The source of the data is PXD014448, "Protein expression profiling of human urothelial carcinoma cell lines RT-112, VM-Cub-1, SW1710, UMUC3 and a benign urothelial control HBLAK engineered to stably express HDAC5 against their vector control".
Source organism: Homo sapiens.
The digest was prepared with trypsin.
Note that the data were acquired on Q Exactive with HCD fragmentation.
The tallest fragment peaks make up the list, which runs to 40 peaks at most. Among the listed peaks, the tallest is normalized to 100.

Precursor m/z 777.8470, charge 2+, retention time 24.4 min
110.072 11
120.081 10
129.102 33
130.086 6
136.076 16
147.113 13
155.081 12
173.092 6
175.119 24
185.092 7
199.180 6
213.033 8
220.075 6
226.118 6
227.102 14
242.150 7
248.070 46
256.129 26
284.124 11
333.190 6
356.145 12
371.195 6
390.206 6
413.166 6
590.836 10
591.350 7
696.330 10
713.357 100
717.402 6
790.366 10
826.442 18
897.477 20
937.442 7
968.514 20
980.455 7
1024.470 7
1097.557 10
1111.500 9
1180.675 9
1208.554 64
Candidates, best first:
1. SC[Carbamidomethyl]VPSSFAQEESAR | 99%
Formula: C63H99N19O25S; Calculated mass: 1553.6780 Da; Mass error: +0.9 ppm; Protein match: Protein FAM83B (FAM83B, Q5T0W9); Residues: 280-293; Species: Homo sapiens; Measured neutral mass: 1553.679 Da
Peaks accounted for:
immonium F 120.081
y_1 175.119
a_2 220.075
b_2 248.070
y_3 333.190
internal-VPSS 371.195
y_7 790.366
y_8 937.442
y_9 1024.470
y_10 1111.500
y_11 1208.554